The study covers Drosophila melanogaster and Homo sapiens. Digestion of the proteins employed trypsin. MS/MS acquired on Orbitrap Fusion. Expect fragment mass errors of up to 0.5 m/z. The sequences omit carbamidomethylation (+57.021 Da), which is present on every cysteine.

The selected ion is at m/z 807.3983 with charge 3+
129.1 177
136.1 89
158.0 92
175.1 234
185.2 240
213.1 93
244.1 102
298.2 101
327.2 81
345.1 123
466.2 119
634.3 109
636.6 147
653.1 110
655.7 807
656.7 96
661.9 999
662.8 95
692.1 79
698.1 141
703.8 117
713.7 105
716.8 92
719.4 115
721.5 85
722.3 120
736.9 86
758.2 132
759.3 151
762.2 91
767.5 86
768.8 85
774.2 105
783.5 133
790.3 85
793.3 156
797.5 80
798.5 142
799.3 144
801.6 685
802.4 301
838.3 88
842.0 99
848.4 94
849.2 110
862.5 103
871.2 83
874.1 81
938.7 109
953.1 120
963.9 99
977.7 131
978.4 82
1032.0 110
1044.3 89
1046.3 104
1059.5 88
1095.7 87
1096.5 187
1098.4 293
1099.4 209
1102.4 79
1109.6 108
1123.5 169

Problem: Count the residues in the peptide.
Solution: It has 19 residues.

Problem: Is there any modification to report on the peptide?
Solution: No, there is none to report.

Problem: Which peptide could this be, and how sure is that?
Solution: LVQDIREEDTNRLNEEYQR 99%

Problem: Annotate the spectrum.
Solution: y(1) (175.1); y(3) (466.2); y(4) 2+ (298.2); y(6) (838.3); y(10) 2+ (661.9); y(11) 2+ (719.4); y(13) 2+ (848.4); y(15) 3+ (655.7); y(17) 3+ (736.9); b(2) (213.1); b(9) (1098.4); b(14) 2+ (849.2); b(17) 2+ (1059.5); b(18) 2+ (1123.5); y(1)-NH3 (158.0); a(2) (185.2); p-H2O 3+ (801.6); immonium Y (136.1); b(9) 13C (1099.4)

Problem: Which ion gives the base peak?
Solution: The annotation at m/z 661.9 is y(10) 2+, which stands for the last 10 residues (TNRLNEEYQR), charge 2+.

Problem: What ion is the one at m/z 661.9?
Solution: m/z 661.9 is y(10) 2+: the last 10 residues (TNRLNEEYQR), charge 2+.

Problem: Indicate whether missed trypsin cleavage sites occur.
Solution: 2 found, after R6 and R12.